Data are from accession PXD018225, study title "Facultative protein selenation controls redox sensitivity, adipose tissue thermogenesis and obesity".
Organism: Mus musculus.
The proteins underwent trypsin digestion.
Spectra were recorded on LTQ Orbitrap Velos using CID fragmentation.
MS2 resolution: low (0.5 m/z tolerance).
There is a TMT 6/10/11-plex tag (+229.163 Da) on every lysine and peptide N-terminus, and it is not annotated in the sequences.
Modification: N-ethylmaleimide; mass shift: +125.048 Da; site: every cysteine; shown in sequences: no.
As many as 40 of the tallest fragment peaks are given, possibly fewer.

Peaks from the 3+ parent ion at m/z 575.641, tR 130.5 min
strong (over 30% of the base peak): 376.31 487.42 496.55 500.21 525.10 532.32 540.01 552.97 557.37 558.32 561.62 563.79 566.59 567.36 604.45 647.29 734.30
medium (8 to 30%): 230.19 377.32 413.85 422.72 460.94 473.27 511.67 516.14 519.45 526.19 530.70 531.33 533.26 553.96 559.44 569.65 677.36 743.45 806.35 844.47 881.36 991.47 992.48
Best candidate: LPVGFTFSFPCR
Assignment confidence: 0.90
Protein: Hexokinase-1 (Hk1, P17710) | Location: 204-215 | Species: Mus musculus | Measured neutral mass: 1723.901 Da
Explained peaks:
- y3, 500.21
- y4, 647.29
- y5, 734.30
- y6, 881.36
- b5, 743.45
- b6, 844.47
- b6²⁺, 422.72
- b7, 991.47
- b7²⁺, 496.55
- b8²⁺, 540.01
- b6-H2O²⁺, 413.85
- b7-H2O²⁺, 487.42
- b8-H2O²⁺, 530.70
- b9-H2O²⁺, 604.45
- precursor-H2O³⁺, 569.65